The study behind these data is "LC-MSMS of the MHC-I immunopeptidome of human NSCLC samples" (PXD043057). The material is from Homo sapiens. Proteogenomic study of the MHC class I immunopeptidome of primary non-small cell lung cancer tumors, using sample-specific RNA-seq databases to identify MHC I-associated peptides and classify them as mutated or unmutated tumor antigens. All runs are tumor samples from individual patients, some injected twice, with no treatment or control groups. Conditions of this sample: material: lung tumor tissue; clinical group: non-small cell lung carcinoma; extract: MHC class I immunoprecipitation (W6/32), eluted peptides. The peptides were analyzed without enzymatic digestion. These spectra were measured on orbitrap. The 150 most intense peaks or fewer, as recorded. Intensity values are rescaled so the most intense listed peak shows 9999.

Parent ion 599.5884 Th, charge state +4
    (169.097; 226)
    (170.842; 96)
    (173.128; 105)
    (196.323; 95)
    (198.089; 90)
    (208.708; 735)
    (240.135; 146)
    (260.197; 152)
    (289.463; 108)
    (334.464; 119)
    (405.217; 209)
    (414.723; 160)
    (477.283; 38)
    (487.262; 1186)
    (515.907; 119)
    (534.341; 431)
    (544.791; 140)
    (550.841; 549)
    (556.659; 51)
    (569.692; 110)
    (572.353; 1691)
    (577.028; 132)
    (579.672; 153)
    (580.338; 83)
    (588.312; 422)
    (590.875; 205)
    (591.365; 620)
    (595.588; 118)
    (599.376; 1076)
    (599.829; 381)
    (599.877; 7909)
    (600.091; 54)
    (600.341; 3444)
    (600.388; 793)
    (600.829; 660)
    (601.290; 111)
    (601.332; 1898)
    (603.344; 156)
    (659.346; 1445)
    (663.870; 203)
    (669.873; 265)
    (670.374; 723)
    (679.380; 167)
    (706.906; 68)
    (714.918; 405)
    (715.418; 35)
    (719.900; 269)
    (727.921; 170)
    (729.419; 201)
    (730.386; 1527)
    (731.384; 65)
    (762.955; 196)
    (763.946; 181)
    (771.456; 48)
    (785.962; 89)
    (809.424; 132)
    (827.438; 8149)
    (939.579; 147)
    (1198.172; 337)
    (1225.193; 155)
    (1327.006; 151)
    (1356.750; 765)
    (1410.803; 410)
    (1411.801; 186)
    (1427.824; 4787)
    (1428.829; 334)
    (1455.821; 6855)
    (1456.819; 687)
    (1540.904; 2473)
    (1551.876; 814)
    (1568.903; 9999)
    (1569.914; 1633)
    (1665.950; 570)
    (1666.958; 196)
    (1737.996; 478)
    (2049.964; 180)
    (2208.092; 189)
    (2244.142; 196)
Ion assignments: 169.10 int. AP | 240.14 int. APA | 487.26 y_4 | 579.67 b_16^3+ | 588.31 y_5 | 603.34 b_17^3+ | 659.35 y_6 | 669.87 b_12-18^2+ | 670.37 b_12-17^2+ | 719.90 b_13-17^2+ | 730.39 y_7 | 731.38 y_7 13C | 809.42 y_8-18 | 827.44 y_8 | 1198.17 precursor^2+ | 1356.75 b_12 | 1427.82 a_13 | 1428.83 a_13 13C | 1455.82 b_13 | 1456.82 b_13 13C | 1540.90 a_14 | 1551.88 b_14-17 | 1568.90 b_14 | 1569.91 b_14 13C | 1665.95 b_15 | 1666.96 b_15 13C
Putative peptide: FTRLREARAPASVLPAATPRQS (confidence 0.90)
Theoretical neutral mass: 2394.3244 Da
Mass error: +0.0 ppm
From protein: cAMP-dependent protein kinase type II-alpha regulatory subunit (PRKAR2A, P13861)
Protein positions: 37-58
Protein's organism: Homo sapiens
Neutral mass: 2394.324 Da
Residues whose order the peaks leave open: F1-S12, P19-S22